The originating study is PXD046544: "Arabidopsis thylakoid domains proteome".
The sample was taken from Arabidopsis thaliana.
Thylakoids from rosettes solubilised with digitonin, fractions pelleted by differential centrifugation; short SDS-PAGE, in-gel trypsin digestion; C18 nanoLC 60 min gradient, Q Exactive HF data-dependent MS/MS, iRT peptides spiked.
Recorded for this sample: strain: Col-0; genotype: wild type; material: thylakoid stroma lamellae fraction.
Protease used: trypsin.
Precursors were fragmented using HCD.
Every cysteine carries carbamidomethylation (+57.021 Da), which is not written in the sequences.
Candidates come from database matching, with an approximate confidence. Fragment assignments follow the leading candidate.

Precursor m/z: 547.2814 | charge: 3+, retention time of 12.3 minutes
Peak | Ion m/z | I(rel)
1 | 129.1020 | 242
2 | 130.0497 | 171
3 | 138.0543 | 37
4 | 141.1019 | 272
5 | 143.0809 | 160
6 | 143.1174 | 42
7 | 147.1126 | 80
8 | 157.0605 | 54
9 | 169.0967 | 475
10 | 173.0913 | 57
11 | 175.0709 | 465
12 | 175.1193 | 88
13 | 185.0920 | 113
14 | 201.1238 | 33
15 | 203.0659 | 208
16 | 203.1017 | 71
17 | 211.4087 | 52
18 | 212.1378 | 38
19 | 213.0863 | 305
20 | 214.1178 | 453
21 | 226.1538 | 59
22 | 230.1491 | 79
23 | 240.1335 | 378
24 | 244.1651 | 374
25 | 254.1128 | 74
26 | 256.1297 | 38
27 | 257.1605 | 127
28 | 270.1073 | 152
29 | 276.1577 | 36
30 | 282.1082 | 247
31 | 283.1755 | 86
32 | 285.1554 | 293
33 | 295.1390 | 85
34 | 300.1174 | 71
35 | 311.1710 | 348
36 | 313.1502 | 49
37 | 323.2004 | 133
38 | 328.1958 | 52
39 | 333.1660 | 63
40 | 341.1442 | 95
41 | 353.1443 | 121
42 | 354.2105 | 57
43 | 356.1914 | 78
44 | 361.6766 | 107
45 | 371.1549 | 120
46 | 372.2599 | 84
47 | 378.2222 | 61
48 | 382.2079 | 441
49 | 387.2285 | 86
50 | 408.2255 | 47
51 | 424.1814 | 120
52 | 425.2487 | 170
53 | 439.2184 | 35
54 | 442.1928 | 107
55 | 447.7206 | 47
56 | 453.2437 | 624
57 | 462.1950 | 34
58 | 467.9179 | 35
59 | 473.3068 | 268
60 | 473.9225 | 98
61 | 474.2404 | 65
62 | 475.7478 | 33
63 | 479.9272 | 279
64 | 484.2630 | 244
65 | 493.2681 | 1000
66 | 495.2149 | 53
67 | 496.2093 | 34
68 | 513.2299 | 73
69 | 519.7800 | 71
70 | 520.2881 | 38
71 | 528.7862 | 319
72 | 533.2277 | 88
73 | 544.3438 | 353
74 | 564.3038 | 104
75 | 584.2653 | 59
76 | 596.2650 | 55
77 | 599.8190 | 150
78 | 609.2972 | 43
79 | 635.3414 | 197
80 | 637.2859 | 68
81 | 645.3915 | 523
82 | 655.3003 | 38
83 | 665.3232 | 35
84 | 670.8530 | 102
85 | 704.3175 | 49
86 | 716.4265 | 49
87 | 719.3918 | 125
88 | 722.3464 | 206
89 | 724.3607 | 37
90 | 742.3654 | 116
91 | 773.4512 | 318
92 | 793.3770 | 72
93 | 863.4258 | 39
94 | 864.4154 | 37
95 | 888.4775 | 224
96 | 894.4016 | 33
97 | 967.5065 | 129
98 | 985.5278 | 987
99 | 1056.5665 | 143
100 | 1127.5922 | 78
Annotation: y1 = 147.1126, y2 = 244.1651, y3 = 372.2599, y4 = 473.3068, y5 = 544.3438, y6 = 645.3915, y6++ = 323.2004, y7 = 716.4265, y8 = 773.4512, y8++ = 387.2285, y9 = 888.4775, y10 = 985.5278, y10++ = 493.2681, y11 = 1056.5665, y11++ = 528.7862, y12 = 1127.5922, y12++ = 564.3038, y13++ = 599.8190, y14++ = 635.3414, y16++ = 719.3918, y16+++ = 479.9272, b2 = 203.0659, b3 = 300.1174, b4 = 371.1549, b5 = 442.1928, b6 = 513.2299, b7 = 584.2653, b8 = 655.3003, y1-H2O = 129.1020, y2-H2O = 226.1538, y8-H2O++ = 378.2222, y10-H2O++ = 484.2630, y11-H2O++ = 519.7800, b3-H2O = 282.1082, b4-H2O = 353.1443, b5-H2O = 424.1814, b6-H2O = 495.2149, b8-H2O = 637.2859, a2 = 175.0709, internal PA-CO = 141.1019, internal AA = 143.0809, internal PA = 169.0967, internal AT = 173.0913, internal SP = 185.0920, internal TK-H2O = 212.1378, internal PD = 213.0863, internal AAA = 214.1178, internal TK = 230.1491, internal PAA = 240.1335, internal SPA = 256.1297, internal PDG = 270.1073, internal AAAA = 285.1554, internal PAAA = 311.1710, internal APDG = 341.1442, internal PAAAA = 382.2079, internal PAAAAA = 453.2437
Peptide: DSPAAAAAPDGATATKPK, probability 0.99
Precursor error: +0.6 ppm; Bond coverage: 16 of 17; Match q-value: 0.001; Order not fixed by the main ion series: D1-S2